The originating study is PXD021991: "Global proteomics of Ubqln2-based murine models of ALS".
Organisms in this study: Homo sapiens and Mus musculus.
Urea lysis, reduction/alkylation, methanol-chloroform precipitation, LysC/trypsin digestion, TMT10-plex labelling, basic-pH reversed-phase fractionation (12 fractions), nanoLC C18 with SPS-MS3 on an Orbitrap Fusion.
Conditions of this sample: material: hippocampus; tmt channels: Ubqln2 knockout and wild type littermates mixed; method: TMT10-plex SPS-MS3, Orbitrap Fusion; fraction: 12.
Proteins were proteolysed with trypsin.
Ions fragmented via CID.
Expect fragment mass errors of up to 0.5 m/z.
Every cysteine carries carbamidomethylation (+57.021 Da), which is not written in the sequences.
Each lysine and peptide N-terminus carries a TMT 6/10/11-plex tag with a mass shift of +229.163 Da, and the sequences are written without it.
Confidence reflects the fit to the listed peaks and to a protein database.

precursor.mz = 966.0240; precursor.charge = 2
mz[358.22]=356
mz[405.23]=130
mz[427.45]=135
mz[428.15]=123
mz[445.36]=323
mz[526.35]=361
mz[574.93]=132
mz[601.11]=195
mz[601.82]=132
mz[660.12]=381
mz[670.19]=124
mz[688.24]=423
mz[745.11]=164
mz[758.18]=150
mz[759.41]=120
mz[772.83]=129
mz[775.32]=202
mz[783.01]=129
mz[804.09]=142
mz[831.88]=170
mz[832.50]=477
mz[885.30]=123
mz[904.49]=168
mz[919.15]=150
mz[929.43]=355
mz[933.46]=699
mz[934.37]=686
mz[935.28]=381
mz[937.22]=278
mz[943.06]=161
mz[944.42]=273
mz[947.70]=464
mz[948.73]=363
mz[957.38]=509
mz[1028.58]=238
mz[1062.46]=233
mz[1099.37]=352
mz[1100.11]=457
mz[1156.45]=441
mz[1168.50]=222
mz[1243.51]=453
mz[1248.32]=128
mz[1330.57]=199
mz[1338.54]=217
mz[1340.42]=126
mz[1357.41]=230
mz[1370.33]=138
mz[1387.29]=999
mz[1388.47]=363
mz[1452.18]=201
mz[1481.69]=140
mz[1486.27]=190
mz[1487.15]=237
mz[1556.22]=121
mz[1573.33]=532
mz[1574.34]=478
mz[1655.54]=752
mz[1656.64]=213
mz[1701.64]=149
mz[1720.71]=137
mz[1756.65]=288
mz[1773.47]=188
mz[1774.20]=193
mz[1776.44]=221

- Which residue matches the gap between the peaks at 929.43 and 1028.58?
  Taking the difference yields 99.15, in agreement with valine (V), residue mass 99.07.

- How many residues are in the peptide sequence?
  Residues: 17.

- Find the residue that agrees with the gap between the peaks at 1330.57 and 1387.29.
  Peak-to-peak difference 56.72; matches glycine (G), residue mass 57.02.

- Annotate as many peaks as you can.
  405.23 = y3 +ETR, 574.93 = y5 +GL, 775.32 = y7 +TV, 1099.37 = y10 +PVQ, 1243.51 = y12 +GS, 1330.57 = y13 +S, 1387.29 = y14 +G, 1573.33 = y16 +SV, 358.22 = b1 +Q, 445.36 = b2 +S, 601.11 = b4 +VG, 688.24 = b5 +S, 745.11 = b6 +G, 832.50 = b7 +S, 929.43 = b8 +P, 1028.58 = b9 +V, 1156.45 = b10 +Q, 1655.54 = b15, 1756.65 = b16 +T, 758.18 = y7-NH3, 885.30 = y8-H2O, 1168.50 = y11-H2O, 428.15 = b2-NH3, 670.19 = b5-H2O, 1338.54 = b12-H2O, 1388.47 = y14 M+1, 1574.34 = y16 M+1, 1656.64 = b15 M+1

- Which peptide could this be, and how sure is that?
  QSVGSGSPVQTVGLETR (prob. 0.99)

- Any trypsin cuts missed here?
  There are none.

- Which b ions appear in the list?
  b1, b2, b4, b5, b6, b7, b8, b9, b10, b15 and b16.

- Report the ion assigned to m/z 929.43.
  It is b8 at m/z 929.43: the first 8 residues (QSVGSGSP), charge 1+.

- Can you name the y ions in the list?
  y3, y5, y7, y10, y12, y13, y14 and y16.